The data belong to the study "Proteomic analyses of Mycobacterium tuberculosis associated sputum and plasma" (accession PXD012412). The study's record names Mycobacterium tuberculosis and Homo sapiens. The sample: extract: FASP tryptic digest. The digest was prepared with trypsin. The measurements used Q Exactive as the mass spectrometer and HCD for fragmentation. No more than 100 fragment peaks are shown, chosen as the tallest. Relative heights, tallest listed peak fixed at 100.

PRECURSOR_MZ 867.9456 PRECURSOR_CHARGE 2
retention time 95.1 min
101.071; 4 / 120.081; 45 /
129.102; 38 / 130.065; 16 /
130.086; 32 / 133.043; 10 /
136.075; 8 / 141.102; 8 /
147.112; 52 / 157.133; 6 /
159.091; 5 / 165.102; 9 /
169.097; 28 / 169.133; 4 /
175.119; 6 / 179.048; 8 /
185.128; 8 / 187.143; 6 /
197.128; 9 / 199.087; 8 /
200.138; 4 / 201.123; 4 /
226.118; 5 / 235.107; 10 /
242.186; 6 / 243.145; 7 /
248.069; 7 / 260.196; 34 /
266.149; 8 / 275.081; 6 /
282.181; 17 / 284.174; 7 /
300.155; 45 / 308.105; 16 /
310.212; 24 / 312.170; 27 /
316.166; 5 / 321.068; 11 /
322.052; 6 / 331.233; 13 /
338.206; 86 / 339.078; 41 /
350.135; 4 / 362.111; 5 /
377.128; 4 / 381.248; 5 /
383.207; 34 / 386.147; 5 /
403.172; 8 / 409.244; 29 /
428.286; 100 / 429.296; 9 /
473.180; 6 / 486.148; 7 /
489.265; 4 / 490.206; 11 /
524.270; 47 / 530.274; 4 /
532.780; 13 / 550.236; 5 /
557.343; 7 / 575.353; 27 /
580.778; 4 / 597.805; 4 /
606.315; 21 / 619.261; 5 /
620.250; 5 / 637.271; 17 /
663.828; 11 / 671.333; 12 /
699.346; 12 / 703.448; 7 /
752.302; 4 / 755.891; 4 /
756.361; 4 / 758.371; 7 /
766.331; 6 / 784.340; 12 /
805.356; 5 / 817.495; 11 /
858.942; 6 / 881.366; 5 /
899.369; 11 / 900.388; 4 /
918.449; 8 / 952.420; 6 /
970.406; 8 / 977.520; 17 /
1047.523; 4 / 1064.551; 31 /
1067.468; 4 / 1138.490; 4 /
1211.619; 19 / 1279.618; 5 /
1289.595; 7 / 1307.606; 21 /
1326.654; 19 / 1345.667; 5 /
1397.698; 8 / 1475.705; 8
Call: (-17.03)-QLLADFSC(+57.02)NKFPAIK
Conf.: 99%
Formula: C80H123N19O22S
Precursor mass error: -2.6 ppm
Cleavages seen: 13 of 14
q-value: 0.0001
Species: Homo sapiens
Precursor neutral mass: 1733.877 Da
Order taken from the database: Q1-L2
Peak identities: y1 +K at 147.11, y2 +I at 260.20, y3 +A at 331.23, y4 +P at 428.29, y5 +F at 575.35, y6 +K at 703.45, y7 +N at 817.50, y8 +C(+57.02) at 977.52, y8^2 at 489.27, y9 +S at 1064.55, y9^2 at 532.78, y10 +F at 1211.62, y10^2 at 606.32, y11 +D at 1326.65, y11^2 at 663.83, y12^2 +A at 699.35, y13^2 +L at 755.89, b3 +(-17.03)-QLL at 338.21, b4 +A at 409.24, b5 +D at 524.27, b6 +F at 671.33, b7 +S at 758.37, b10^2 +C(+57.02)NK at 580.78, b11 +F at 1307.61, b13 +PA at 1475.71, y1-H2O at 129.10, y1-NH3 at 130.09, y2-H2O at 242.19, y9-NH3 at 1047.52, y10-NH3^2 at 597.81, b8-H2O at 900.39, b11-H2O at 1289.60, a2 at 197.13, a3 at 310.21, a4 at 381.25, a11 at 1279.62, precursor-H2O^2 at 858.94, int. PA-CO at 141.10, int. LA-CO at 157.13, int. PA at 169.10, int. LA at 185.13, int. FS at 235.11, int. NK at 243.15, int. SC(+57.02) at 248.07, int. C(+57.02)N at 275.08, int. PAI at 282.18, int. LAD at 300.16, int. FPA at 316.17, int. DFS at 350.14, int. SC(+57.02)N at 362.11, int. C(+57.02)NK at 403.17, int. SC(+57.02)NK at 490.21, Q immonium at 101.07, F immonium at 120.08, C(cam) immonium at 133.04